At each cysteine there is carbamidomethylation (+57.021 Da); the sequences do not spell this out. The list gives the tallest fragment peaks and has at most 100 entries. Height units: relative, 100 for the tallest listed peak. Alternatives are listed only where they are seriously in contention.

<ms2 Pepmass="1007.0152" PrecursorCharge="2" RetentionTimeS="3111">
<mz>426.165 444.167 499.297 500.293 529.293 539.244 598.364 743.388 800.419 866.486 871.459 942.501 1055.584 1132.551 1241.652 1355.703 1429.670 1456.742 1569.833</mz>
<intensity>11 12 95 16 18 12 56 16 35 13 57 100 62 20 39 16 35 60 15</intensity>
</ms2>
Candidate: EADGAITNWLAASDVPQVR - 0.90
Matched intensity: 83% | Cleavages seen: 10 of 18 | Protein match: Luciferase family protein (RAM_13665, A0A9R0NV69) | Residues: 172-190 | Organism: Amycolatopsis mediterranei
Matched peaks: 942.50 [y9+], 499.30 [y4+], 1055.58 [y10+], 1456.74 [y13+], 871.46 [y8+], 598.36 [y5+], 1241.65 [y11+], 800.42 [y7+], 1355.70 [y12+], 1569.83 [y14+], 539.24 [b6-H2O+], 444.17 [b5+], 426.17 [b5-H2O+]
Likely interfering peptide: MTFGFPAEPYEVDPDVAK, charge 2, m/z 1006.97; its peaks: 529.29 [y5+], 743.39 [y7+], 1132.55 [y10+], 1429.67 [y13+]

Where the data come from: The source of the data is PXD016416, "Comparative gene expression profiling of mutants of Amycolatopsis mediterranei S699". This sample is of Amycolatopsis mediterranei S699 origin. Proteins were digested with trypsin. Instrument for these spectra: Q Exactive.